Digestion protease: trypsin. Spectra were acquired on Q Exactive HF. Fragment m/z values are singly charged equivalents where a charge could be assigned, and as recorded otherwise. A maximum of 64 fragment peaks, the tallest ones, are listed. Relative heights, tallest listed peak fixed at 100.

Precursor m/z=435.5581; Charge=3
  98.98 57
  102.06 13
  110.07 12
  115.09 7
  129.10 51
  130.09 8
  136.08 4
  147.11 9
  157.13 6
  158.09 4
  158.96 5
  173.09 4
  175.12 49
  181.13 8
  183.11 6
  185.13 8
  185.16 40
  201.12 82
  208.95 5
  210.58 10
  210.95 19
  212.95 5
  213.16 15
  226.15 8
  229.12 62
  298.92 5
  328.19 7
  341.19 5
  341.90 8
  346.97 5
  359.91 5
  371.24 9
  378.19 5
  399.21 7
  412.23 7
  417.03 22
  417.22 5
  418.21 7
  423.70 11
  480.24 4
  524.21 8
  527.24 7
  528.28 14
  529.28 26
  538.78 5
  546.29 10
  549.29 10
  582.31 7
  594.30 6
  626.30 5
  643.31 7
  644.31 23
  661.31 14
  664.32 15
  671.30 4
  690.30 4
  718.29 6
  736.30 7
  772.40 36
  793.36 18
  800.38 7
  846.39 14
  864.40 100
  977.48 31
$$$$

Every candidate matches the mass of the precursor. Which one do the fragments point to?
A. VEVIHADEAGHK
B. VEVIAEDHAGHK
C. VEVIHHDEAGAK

B fits best.

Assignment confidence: 99%
What each peak is: y8 at 864.40; a2 at 201.12; b2 at 229.12; y1-H2O at 129.10; int VI-CO at 185.16; y9 at 977.48; y7 at 793.36; int VI at 213.16; y6 at 664.32; y8-H2O at 846.39; imm E at 102.06; imm H at 110.07; y8-H2O²⁺ at 423.70; y5 at 549.29; y1 at 147.11; y1-NH3 at 130.09; int IA at 185.13; b3 at 328.19; y4 at 412.23; y11-H2O²⁺ at 594.30; int IA-CO at 157.13; y10²⁺ at 538.78; y3 at 341.19; y9-H2O²⁺ at 480.24